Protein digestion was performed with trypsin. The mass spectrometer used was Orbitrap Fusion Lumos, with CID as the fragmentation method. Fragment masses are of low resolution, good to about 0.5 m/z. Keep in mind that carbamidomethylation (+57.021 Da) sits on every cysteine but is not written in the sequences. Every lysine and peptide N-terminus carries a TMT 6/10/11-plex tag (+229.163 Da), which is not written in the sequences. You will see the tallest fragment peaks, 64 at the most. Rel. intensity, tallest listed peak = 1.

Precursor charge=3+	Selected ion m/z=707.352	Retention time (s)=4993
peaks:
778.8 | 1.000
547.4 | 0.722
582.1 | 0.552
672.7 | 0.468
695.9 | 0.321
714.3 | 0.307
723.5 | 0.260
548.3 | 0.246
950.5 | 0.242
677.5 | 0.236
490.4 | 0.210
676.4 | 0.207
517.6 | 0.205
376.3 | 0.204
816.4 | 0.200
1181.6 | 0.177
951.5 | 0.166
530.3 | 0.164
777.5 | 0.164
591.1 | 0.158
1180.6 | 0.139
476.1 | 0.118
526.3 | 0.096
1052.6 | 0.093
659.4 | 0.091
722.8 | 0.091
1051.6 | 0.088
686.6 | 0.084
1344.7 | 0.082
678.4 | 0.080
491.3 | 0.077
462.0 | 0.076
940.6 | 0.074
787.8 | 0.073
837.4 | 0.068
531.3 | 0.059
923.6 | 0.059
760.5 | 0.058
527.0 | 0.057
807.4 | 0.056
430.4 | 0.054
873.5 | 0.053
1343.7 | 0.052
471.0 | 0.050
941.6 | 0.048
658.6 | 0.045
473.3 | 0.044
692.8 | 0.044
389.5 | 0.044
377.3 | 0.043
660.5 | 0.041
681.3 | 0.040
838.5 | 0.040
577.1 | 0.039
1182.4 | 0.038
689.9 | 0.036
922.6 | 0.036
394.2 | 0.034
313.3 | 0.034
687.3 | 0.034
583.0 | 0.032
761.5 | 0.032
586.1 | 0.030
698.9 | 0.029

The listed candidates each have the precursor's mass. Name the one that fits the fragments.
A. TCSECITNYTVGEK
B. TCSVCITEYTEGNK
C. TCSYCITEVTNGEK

Best fit: B

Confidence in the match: 99%
Marked peaks:
- 778.8: b11-H2O²⁺
- 547.4: y3
- 582.1: b8-H2O²⁺
- 672.7: b9²⁺
- 548.3: y3 13C
- 950.5: b6
- 677.5: b4
- 490.4: y2
- 676.4: y4
- 517.6: b7-H2O²⁺
- 376.3: y1
- 951.5: b6 13C
- 530.3: y3-NH3
- 777.5: y5
- 591.1: b8²⁺
- 1180.6: b8
- 526.3: b7²⁺ or y7-H2O²⁺
- 1052.6: y7-NH3
- 659.4: b4-H2O or y4-NH3
- 722.8: b10²⁺ or y10²⁺
- 1051.6: b7
- 678.4: b4 13C
- 491.3: b2
- 940.6: y6
- 837.4: b5
- 531.3: y3-NH3 13C
- 923.6: y6-NH3
- 760.5: y5-NH3
- 1343.7: b9
- 471.0: y6²⁺
- 941.6: y6 13C
- 377.3: y1 13C
- 838.5: b5 13C
- 761.5: y5-NH3 13C
- 586.1: y8²⁺